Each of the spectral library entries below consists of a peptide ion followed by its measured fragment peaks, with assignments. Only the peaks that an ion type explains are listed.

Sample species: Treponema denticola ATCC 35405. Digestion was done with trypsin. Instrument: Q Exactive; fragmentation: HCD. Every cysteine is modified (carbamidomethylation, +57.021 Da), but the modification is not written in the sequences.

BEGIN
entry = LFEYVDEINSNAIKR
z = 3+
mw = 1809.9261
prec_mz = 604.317
m/z;rel_int;annotation
1258.675;7.1;y11
1159.609;24.4;y10
1142.588;4.9;y10-NH3
1044.581;11.8;y9
915.539;16.2;y8
802.454;40.6;y7
785.431;9.7;y7-NH3
688.413;15.5;y6
601.383;5.5;y5
487.336;4.6;y4
416.298;5.2;y3
390.203;4.5;b3
387.164;4.1;internal NSNA
378.167;4.7;internal YVD
358.162;3.6;internal DEI
344.146;7.5;internal VDE
303.214;7.1;y2
293.113;13.2;internal EY
277.119;17.6;internal FE
275.102;5.6;internal EY-H2O
265.118;28.6;internal EY-CO
263.139;5.1;internal YV
261.160;19.6;b2
249.124;11.5;internal FE-CO
245.077;17.2;internal DE
235.144;18.5;internal YV-CO
233.165;56.6;a2
217.082;6.3;internal DE-CO
215.104;10.0;internal VD
202.084;3.8;internal NS
187.109;3.5;internal VD-CO
185.129;3.6;internal AI
175.119;31.9;y1
158.093;3.8;y1-NH3
157.134;8.2;internal AI-CO
136.076;48.1;immonium Y
120.081;100.0;immonium F
END
Reliability: 99%

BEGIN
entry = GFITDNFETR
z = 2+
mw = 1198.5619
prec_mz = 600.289
m/z;rel_int;annotation
995.482;20.7;y8
977.469;2.9;y8-H2O
882.396;93.0;y7
865.374;6.8;y7-NH3
864.392;5.7;y7-H2O
781.348;39.4;y6
764.320;6.4;y6-NH3
666.321;60.9;y5
649.294;12.1;y5-NH3
552.279;10.5;y4
535.253;3.3;y4-NH3
478.192;5.8;internal TDNF
405.211;7.6;y3
391.162;3.7;internal NFE
388.185;1.6;y3-NH3
387.200;1.4;y3-H2O
377.146;2.7;internal DNF
331.124;7.1;internal TDN
318.182;4.2;b3
277.118;2.5;internal FE
276.167;46.3;y2
262.119;4.6;internal NF
259.140;8.2;y2-NH3
249.123;1.6;internal FE-CO
234.123;4.5;internal NF-CO
230.077;6.7;internal DN
217.082;5.5;internal TD
215.139;8.6;internal IT
205.097;36.6;b2
199.071;1.7;internal TD-H2O
197.129;7.3;internal IT-H2O
189.087;2.7;internal TD-CO
187.144;9.3;internal IT-CO
177.102;100.0;a2
175.119;31.9;y1
158.093;9.6;y1-NH3
120.081;78.7;immonium F
END
Reliability: 99%

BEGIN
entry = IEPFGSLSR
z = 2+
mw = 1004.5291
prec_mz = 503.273
m/z;rel_int;annotation
874.441;2.8;y8-H2O
763.410;84.9;y7
746.389;7.9;y7-NH3
745.400;9.1;y7-H2O
666.358;100.0;y6
649.332;4.9;y6-NH3
648.349;5.3;y6-H2O
519.290;98.9;y5
501.278;6.3;y5-H2O
462.268;11.4;y4
389.183;7.9;internal PFGS
382.209;13.1;y7^2+
375.237;6.6;y3
358.208;3.7;y3-NH3
302.149;7.2;internal PFG
292.129;6.4;internal FGS
274.120;5.1;internal FGS-H2O
262.151;7.2;y2
258.145;9.1;internal GSL
245.127;22.8;y2-NH3
243.134;17.0;b2
240.135;7.3;internal GSL-H2O
215.139;53.8;a2
205.098;3.1;internal FG
201.123;6.2;internal SL
183.113;2.5;internal SL-H2O
175.119;27.6;y1
173.129;3.6;internal SL-CO
158.093;7.8;y1-NH3
120.081;39.4;immonium F
END
Reliability: 99%

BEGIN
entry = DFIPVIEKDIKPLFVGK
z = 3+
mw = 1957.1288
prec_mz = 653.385
m/z;rel_int;annotation
1273.760;4.1;y11
1144.711;4.3;y10
1016.616;5.8;y9
901.583;4.9;y8
791.984;5.6;y14^2+
693.922;4.7;y12^2+
682.378;7.4;internal PVIEKD
660.413;24.2;y6
572.859;3.2;y10^2+
567.355;3.1;internal PVIEK
486.310;2.8;internal KPLF
457.282;5.8;internal FIPV
450.273;8.0;y4
439.255;7.3;internal PVIE
358.213;12.5;internal FIP
310.213;10.9;internal IPV
303.203;11.9;y3
263.103;44.1;b2
258.145;5.5;internal EK
243.133;4.7;internal IE
240.134;8.7;internal EK-H2O
235.108;100.0;a2
229.118;3.8;internal DI
215.139;5.2;internal IE-CO
213.160;6.1;internal VI
211.144;13.9;internal IP
204.135;19.7;y2
201.123;6.6;internal DI-CO
197.129;46.4;internal PV
187.108;2.8;y2-NH3
186.124;5.2;y2-H2O
185.165;13.9;internal VI-CO
183.149;11.1;internal IP-CO
169.134;47.8;internal PV-CO
147.113;14.0;y1
130.086;9.4;y1-NH3
129.102;44.3;y1-H2O
120.081;36.0;immonium F
END
Reliability: 99%

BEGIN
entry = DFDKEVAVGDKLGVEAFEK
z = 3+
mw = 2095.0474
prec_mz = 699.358
m/z;rel_int;annotation
1192.620;6.7;y11
904.441;4.1;b8
892.478;11.5;y8
805.373;10.4;b7
779.394;25.9;y7
734.336;10.7;b6
635.268;12.3;b5
623.302;7.9;y5
617.253;7.6;b5-H2O
605.293;3.7;y5-H2O
506.228;3.9;b4
494.262;11.6;y4
472.244;3.5;internal DKEV
423.225;12.9;y3
414.234;3.9;internal GDKL
373.174;4.8;internal DKE
357.178;6.8;internal GVEA
355.163;4.4;internal DKE-H2O
300.156;7.0;internal EVA
286.140;6.8;internal GVE
277.119;3.7;internal FE
276.156;10.1;y2
263.103;9.4;b2
258.145;17.2;y2-H2O
244.129;17.0;internal DK
235.108;45.9;a2
229.118;4.6;internal EV
219.113;3.4;internal AF
201.122;5.3;internal EV-CO
171.113;6.7;internal VA
157.098;7.5;internal VG
147.113;21.7;y1
143.118;4.4;internal VA-CO
130.086;18.3;y1-NH3
129.102;100.0;y1-H2O
120.081;33.2;immonium F
END
Reliability: 99%